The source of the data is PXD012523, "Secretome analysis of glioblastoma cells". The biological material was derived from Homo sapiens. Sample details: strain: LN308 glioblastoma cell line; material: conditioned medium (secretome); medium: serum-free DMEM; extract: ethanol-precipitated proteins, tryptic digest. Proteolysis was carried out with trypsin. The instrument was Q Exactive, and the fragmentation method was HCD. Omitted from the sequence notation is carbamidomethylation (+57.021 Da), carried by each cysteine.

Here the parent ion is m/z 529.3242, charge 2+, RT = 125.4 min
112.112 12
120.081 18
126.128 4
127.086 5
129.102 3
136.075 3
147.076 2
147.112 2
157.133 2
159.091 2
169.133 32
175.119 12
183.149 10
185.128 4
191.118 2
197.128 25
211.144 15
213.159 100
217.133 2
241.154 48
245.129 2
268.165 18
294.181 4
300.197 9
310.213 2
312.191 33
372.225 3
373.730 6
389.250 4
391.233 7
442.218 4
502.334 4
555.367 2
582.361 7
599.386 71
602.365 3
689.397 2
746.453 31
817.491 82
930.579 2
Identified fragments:
175.119 → y1 +R
389.250 → y3 +TI
502.334 → y4 +L
599.386 → y5 +P
300.197 → y5++
746.453 → y6 +F
373.730 → y6++
817.491 → y7 +A
930.579 → y8 +L
241.154 → b2 +(+26.02)-TL
312.191 → b3 +A
372.225 → y3-NH3
582.361 → y5-NH3
294.181 → b3-H2O
213.159 → a2
157.133 → LA-CO internal
183.149 → PL-CO internal
185.128 → LA internal
211.144 → PL internal
217.133 → FP-CO internal
245.129 → FP internal
120.081 → Imm-F
Proposed sequence: (+26.02)-TLAFPLTIR [0.80]